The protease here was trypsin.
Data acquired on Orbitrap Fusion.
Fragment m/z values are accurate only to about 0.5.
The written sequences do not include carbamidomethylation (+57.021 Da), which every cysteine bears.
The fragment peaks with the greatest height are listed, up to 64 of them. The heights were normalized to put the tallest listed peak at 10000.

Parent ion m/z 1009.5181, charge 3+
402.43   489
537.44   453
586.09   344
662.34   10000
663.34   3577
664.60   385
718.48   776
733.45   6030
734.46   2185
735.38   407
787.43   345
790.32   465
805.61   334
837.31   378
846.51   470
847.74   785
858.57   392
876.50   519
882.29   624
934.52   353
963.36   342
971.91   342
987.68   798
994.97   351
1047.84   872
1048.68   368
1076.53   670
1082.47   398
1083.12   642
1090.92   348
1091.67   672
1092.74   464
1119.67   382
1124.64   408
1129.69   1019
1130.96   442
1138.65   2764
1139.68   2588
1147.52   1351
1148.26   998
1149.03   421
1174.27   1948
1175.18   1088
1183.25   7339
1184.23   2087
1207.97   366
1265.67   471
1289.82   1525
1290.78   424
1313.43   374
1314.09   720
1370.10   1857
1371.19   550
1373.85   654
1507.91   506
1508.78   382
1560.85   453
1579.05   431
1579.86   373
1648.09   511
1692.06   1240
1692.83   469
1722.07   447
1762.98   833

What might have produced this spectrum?
#1 ILGTAVYSADQGIFAALAGCNSIAPYINR - 0.99

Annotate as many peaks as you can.
- 662.34: y5
- 1183.25: b24^2+
- 733.45: y6
- 663.34: y5 isotope
- 1138.65: b23-H2O^2+
- 734.46: y6 isotope
- 1174.27: b24-H2O^2+
- 1370.10: b27^2+
- 1289.82: b13
- 1147.52: b23^2+
- 1692.06: b17
- 1047.84: b21^2+ or y9
- 1762.98: b18
- 718.48: b7
- 882.29: b18^2+
- 876.50: b9
- 1507.91: b15
- 402.43: y3
- 1560.85: b16-H2O
- 537.44: b6-H2O
- 1579.05: b16
- 1290.78: b13 isotope
- 858.57: b9-H2O
- 1119.67: b11
- 1508.78: b15 isotope
- 1579.86: b16 isotope
- 805.61: b8

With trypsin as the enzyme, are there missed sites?
No missed sites.

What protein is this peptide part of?
Transaldolase (B2M23_05685, A0AAC9QSS6), residues 106 to 134; it is shared, with other genes numbering 1.

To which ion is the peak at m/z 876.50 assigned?
Assignment for m/z 876.50: b9, i.e. the first 9 residues (ILGTAVYSA), charge 1+.

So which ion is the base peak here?
At m/z 662.34 the ion is y5, which denotes the last 5 residues (PYINR), charge 1+.